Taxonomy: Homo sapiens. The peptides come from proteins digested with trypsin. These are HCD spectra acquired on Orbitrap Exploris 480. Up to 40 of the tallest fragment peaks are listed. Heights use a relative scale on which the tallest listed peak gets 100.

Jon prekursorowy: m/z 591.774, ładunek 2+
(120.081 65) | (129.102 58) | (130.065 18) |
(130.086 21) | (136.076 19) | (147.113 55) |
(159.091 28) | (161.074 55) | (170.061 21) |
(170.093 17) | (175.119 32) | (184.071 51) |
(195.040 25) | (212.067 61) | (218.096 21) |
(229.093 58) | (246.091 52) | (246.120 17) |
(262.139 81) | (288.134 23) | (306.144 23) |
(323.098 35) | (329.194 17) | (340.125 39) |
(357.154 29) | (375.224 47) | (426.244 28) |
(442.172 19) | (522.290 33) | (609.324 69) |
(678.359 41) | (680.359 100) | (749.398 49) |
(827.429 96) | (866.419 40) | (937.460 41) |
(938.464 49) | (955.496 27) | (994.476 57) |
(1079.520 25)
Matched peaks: 175.119 -> y1 +R; 678.359 -> y6; 866.419 -> y8 +GM; 937.460 -> y9 +A; 994.476 -> y10 +G; 246.091 -> b2 +[Carbamidomethyl]-MG; 161.074 -> a1; 218.096 -> a2; 120.081 -> Imm-F; 938.464 -> y9 M+1
Possible sequences:
1. [Carbamidomethyl]-MGAGMGFGLER (0.80)
2. M[Carbamidomethyl]GAGMGFGLER (0.10)
The fragments leave the site open.
Protein: Heterogeneous nuclear ribonucleoprotein M (HNRNPM, P52272)
Species: Homo sapiens
Observed mass: 1181.533 Da